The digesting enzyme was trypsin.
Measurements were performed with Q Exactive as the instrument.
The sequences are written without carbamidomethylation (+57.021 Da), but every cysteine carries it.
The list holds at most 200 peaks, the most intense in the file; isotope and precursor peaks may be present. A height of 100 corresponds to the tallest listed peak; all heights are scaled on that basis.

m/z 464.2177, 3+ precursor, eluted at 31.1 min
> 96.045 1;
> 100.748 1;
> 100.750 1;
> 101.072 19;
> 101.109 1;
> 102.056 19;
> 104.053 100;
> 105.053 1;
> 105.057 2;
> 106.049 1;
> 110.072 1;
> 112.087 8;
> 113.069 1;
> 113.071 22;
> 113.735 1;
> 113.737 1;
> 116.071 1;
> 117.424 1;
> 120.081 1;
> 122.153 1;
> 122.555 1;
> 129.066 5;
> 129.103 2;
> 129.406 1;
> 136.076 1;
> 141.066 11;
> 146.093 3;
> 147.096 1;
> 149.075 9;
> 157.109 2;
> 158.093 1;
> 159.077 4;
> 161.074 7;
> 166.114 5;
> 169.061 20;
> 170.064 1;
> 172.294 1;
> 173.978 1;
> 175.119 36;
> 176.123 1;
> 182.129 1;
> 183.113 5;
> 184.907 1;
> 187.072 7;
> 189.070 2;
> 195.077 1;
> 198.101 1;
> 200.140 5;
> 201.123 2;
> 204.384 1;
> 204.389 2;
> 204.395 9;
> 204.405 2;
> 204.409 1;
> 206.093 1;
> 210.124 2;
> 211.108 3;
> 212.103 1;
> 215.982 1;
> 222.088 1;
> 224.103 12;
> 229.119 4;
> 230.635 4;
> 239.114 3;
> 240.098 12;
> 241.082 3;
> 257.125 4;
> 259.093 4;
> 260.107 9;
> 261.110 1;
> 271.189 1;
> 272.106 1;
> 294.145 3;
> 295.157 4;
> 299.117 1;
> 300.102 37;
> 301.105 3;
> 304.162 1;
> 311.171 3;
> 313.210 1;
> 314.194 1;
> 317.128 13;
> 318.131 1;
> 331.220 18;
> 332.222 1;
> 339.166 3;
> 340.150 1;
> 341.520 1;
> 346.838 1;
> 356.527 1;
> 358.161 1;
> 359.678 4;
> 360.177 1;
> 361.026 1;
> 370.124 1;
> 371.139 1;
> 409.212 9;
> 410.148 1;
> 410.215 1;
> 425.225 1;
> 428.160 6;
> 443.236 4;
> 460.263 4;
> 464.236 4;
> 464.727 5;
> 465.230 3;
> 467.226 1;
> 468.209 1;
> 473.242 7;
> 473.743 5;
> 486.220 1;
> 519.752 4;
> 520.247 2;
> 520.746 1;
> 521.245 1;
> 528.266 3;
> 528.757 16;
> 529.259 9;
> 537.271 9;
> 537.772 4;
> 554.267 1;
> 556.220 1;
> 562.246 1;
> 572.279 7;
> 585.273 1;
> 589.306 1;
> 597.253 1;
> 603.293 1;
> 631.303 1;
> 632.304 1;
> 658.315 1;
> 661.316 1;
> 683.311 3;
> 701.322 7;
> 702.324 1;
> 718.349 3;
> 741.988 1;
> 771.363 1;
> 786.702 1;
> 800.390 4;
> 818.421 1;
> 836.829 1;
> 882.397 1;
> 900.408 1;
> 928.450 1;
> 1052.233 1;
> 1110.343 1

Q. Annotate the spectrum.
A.
101.072,imm(Q)
102.056,a1
104.053,imm(M)
105.057,imm(M) 13C
112.087,imm(R-NH3)
157.109,y1-H2O
158.093,y1-NH3
159.077,a2
161.074,internal-GM-CO
166.114,y2++
169.061,b2-H2O
170.064,b2-H2O 13C
175.119,y1
176.123,y1 13C
187.072,b2
189.070,internal-GM
201.123,internal-VE-CO
211.108,internal-VE-H2O
229.119,internal-VE
230.635,y3++
241.082,internal-EE-H2O
257.125,internal-QQ
259.093,internal-EE
260.107,internal-MQ
261.110,internal-MQ 13C
295.157,y4++
300.102,b3-H2O
301.105,b3-H2O 13C
313.210,y2-H2O
314.194,y2-NH3
317.128,internal-GMQ
318.131,internal-GMQ 13C
331.220,y2
332.222,y2 13C
340.150,internal-VEE-H2O
358.161,internal-VEE
359.678,y5++
360.177,y5++ 13C
409.212,y6++
428.160,b4-H2O
443.236,y3-NH3
460.263,y3
473.242,y7++
473.743,y7++ 13C
486.220,internal-QVEE
528.266,y8-H2O++
528.757,y8-NH3++
529.259,y8-NH3++ 13C
537.271,y8++
537.772,y8++ 13C
556.220,b5-H2O
572.279,y4-NH3
589.306,y4
631.303,y10++
701.322,y5-NH3
702.324,y5-NH3 13C
718.349,y5
800.390,y6-NH3
928.450,y7-NH3

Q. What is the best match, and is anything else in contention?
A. EGMQQVEEERR - 99%